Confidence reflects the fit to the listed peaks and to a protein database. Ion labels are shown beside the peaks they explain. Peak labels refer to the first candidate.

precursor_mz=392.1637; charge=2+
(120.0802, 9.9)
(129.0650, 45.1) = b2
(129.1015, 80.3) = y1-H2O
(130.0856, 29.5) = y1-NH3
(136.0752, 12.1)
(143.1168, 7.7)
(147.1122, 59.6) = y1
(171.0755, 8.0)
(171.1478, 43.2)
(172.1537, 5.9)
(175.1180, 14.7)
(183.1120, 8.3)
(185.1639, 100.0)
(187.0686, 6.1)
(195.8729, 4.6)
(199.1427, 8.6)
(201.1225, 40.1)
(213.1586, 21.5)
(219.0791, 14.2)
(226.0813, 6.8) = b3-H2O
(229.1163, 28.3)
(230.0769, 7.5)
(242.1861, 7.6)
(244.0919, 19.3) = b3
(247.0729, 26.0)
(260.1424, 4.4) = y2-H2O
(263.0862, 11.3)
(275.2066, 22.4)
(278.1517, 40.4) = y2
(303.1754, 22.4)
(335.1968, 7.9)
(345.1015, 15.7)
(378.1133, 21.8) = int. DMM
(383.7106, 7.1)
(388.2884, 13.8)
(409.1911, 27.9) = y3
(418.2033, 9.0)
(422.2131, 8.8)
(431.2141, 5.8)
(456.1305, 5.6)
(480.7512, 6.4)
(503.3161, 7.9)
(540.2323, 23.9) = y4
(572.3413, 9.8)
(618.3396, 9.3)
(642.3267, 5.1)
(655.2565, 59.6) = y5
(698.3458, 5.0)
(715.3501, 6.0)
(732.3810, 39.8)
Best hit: GADMMMK
Estimated confidence: 99%
PTMs: none | Share of listed intensity explained: 41% | Bond coverage: 5 of 6 | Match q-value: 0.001 | Protein's organism: Caenorhabditis elegans

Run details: The sample is from Caenorhabditis elegans. Digestion enzyme: trypsin. The spectra come from Orbitrap Exploris 480, and fragmentation was by HCD.